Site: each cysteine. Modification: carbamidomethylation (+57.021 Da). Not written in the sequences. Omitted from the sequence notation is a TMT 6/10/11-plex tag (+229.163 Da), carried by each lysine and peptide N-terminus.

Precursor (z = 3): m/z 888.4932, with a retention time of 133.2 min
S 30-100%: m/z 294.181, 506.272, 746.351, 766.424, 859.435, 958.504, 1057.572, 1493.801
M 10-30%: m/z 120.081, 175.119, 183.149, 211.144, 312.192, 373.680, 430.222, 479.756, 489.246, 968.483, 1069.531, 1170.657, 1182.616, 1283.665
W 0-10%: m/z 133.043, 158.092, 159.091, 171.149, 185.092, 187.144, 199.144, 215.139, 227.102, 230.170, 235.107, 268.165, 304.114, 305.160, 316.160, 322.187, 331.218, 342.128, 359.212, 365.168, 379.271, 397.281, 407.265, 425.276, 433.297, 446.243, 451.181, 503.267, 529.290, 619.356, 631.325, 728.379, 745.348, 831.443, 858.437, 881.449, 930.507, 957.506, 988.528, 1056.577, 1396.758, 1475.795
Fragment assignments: 175.119 is y1 +R; 322.187 is y2 +F; 506.272 is y4 +PS; 619.356 is y5 +I; 766.424 is y6 +F; 881.449 is y7 +D; 968.483 is y8 +S; 1069.531 is y9 +T; 1182.616 is y10 +I; 1283.665 is y11 +T; 1396.758 is y12 +L; 1493.801 is y13 +P; 359.212 is b1 +E; 446.243 is b2 +S; 503.267 is b3 +G; 631.325 is b4 +Q; 746.351 is b5 +D; 859.435 is b6 +L; 958.504 is b7 +V; 1057.572 is b8 +V; 1170.657 is b9 +L; 158.092 is y1-NH3; 305.160 is y2-NH3; 489.246 is y4-NH3; 1475.795 is y13-H2O; 331.218 is a1; 831.443 is a6; 930.507 is a7; 171.149 is VV-CO internal; 183.149 is LP-CO internal; 185.092 is PS internal; 187.144 is LT-CO internal; 199.144 is VV internal; 211.144 is LP internal; 215.139 is LT internal; 235.107 is SF internal; 294.181 is PLT-H2O internal; 304.114 is TSD internal; 312.192 is PLT internal; 425.276 is LPLT internal; 451.181 is TSDF internal; 120.081 is F immonium; 230.170 is cleaved tag
Leading candidate: ESGQDLVVLPLTITSDFIPSFR (0.99)
Mods: only the fixed ones; Elemental formula: C119[13C]4H196N27[15N]O37; Monoisotopic mass: 2662.4421 Da; Matched intensity: 85%; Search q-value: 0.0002; Protein's organism: Canis lupus; Measured neutral mass: 2662.458 Da

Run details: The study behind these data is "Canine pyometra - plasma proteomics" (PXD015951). Source species: Canis lupus familiaris. Lithium-heparin plasma; BCA, reduction (DTT), alkylation (IAA), acetone precipitation, trypsin digestion; TMT sixplex labelling with pooled internal standard at 126; nanoLC C18 50 cm, 120 min gradient; Q Exactive Plus DDA Top8 positive mode, HCD. Experimental condition: material: blood plasma. Peptides were produced with trypsin as the protease. The measurements were made on Q Exactive Plus.